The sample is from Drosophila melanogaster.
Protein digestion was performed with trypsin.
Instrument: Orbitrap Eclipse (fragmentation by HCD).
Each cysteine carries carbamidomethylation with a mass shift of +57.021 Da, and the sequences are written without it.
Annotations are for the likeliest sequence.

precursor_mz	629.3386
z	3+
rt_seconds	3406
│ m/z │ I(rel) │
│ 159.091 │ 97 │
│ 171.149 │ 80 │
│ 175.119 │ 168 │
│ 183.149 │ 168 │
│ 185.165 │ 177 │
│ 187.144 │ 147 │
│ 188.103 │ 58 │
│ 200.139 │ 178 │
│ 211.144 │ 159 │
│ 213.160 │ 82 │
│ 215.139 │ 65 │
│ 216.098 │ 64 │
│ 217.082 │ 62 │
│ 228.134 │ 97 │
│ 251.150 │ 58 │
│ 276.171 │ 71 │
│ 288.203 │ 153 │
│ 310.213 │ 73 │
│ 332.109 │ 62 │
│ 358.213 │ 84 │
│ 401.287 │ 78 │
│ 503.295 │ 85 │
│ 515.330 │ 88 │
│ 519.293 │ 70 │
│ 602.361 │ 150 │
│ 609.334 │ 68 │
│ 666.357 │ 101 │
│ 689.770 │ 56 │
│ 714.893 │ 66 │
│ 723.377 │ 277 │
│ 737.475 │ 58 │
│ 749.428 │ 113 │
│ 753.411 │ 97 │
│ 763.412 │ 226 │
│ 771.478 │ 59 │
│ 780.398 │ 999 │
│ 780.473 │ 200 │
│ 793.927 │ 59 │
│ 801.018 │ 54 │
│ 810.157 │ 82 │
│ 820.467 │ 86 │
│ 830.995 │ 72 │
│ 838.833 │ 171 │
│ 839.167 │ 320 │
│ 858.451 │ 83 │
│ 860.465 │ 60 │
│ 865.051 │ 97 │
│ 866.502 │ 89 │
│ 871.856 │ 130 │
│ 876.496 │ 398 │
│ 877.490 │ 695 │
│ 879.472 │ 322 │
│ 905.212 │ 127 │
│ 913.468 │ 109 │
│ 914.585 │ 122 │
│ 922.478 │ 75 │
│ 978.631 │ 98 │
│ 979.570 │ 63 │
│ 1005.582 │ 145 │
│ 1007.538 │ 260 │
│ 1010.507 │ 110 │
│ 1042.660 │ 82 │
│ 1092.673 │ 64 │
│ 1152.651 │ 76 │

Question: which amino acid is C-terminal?
The residue is arginine (R).

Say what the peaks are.
175.119 y1 +R, 288.203 y2 +I, 609.334 y5 +GYT, 666.357 y6 +G, 723.377 y7 +G, 780.398 y8 +G, 879.472 y9 +V, 1010.507 y10 +M, 519.293 b4, 763.412 b6 +PF, 876.496 b7 +L, 1007.538 b8 +M, 358.213 LPF internal

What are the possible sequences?
KYNLPFLMVGGGGYTIR [99%]
Probably mixed in: NTLHCWATIAKQEGTGAFFKGAFSNILR [z=5] - 216.098 b2, 401.287 y3, 515.330 y4, 602.361 y5, 749.428 y6, 820.467 y7, 877.490 y8, 1005.582 y9, 1152.651 y10